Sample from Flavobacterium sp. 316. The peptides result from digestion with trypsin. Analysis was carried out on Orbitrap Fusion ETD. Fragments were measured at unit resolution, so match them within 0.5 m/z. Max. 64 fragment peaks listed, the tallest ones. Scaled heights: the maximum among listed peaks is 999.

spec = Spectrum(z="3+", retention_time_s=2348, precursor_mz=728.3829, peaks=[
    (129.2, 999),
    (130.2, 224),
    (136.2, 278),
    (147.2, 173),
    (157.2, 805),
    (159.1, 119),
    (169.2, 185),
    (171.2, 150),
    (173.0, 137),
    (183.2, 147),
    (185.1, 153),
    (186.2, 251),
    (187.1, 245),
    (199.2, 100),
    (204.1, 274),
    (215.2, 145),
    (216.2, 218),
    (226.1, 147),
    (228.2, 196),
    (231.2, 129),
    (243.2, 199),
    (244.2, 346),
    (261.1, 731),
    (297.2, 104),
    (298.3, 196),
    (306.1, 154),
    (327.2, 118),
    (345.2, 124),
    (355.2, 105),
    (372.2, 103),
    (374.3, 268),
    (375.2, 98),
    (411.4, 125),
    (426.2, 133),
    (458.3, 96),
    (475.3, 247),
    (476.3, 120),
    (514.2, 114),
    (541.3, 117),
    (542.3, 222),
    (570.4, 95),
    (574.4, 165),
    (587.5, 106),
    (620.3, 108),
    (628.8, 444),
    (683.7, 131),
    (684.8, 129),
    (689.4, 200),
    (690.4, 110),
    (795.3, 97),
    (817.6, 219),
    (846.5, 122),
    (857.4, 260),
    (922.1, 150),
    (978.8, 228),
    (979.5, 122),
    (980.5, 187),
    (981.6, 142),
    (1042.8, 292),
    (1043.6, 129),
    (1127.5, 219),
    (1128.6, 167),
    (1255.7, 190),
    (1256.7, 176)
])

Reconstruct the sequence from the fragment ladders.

Precursor m/z 728.3829, charge 3+, neutral mass 2182.127 Da.

y fragments, read from the C-terminus, starting with one water and one proton (19.018):
y1 147.2: +128.2 = K/Q
y2 204.1: +56.9 = G
y3 261.1: +57.0 = G
y4 374.3: +113.2 = L/I
y5 475.3: +101.0 = T
y6 574.4: +99.1 = V
y7 689.4: +115.0 = D
y8 817.6: +128.2 = K/Q
y9 980.5: +162.9 = Y
y10 1127.5: +147.0 = F
y11 1255.7: +128.2 = K/Q
Remaining mass between the last y ion and MH+: 927.4 = an unassigned stretch

The b-ion series, read from the N-terminus, with a start of 1.007 (one proton):
b 157.2: +156.2 = maybe R, or G + V; order not shown
b 228.2: +71.0 = A

Between the cleavages of b 228.2 and y 1255.7, by the precursor mass: 700.2 = an unassigned stretch

Result: [156.2]A[700.2](K/Q)FY(K/Q)DVTLGG(K/Q), incomplete where a mass is shown. L = Leu or Ile.

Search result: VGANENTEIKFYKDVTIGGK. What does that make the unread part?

156.2: VG, 156.090 by calculation
700.2: NENTEI, 700.303 by calculation
Peptide mass: 2182.127 Da (calculated).

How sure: near certain, 99%
Ion assignments:
147.2  y1 +K
204.1  y2 +G
261.1  y3 +G
374.3  y4 +I
475.3  y5 +T
574.4  y6 +V
689.4  y7 +D
345.2  y7^2
817.6  y8 +K
980.5  y9 +Y
1127.5  y10 +F
1255.7  y11 +K
628.8  y11^2
978.8  y17^2
1042.8  y19^2 +GA
157.2  b2 +VG
228.2  b3 +A
186.2  y2-H2O
243.2  y3-H2O
244.2  y3-NH3
458.3  y5-NH3
129.2  a2 or y1-H2O
136.2  immonium Y
375.2  y4 M+1
690.4  y7 M+1
981.6  y9 M+1
1128.6  y10 M+1
1256.7  y11 M+1